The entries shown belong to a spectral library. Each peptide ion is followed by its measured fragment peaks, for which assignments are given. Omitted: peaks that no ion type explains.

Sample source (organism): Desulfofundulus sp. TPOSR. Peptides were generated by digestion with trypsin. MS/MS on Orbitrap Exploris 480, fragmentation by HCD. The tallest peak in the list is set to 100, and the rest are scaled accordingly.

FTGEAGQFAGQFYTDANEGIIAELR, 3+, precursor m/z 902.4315
120.081	88	Imm-F
136.076	42	Imm-Y
175.120	43	y1
186.089	19	internal GQ
244.094	15	internal NE
288.206	22	y2
488.283	50	y4
601.369	68	y5
691.304	19	b7
714.455	16	y6
771.475	100	y7
900.515	26	y8
1014.550	43	y9
1200.635	25	y11
1241.566	29	b12
1301.688	37	y12
Confidence: 0.90

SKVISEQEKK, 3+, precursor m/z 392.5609
101.072	3	Imm-Q
102.056	10	Imm-E
129.103	100	y1-H2O
130.087	6	y1-NH3
138.109	3	y2++
147.113	10	y1
185.166	32	internal VI-CO
189.088	3	internal SE-CO
198.126	7	b2-H2O
199.109	2	b2-NH3
213.160	8	internal VI
216.135	20	b2
217.082	3	internal SE
258.146	4	y4-NH3++
275.210	7	y2
297.195	7	b3-H2O
315.204	10	b3
322.179	2	y5-H2O++
345.141	3	internal SEQ
363.549	4	y9+++
374.697	9	y6++
386.243	4	y3-H2O
386.557	3	precursor-H2O+++
386.888	5	precursor-NH3+++
404.256	5	y3
428.291	5	b4
431.238	17	y7++
471.764	2	y8-H2O++
472.270	2	y8-H2O++ isotope
474.188	3	internal SEQE
480.775	18	y8++
497.314	2	b5-H2O
514.301	6	y4-H2O
515.286	8	b9++
532.312	8	y4
544.823	3	y9++
643.350	4	y5-H2O
661.355	9	y5
730.371	4	y6-H2O
731.359	5	y6-NH3
748.387	59	y6
861.478	10	y7
Confidence: 0.99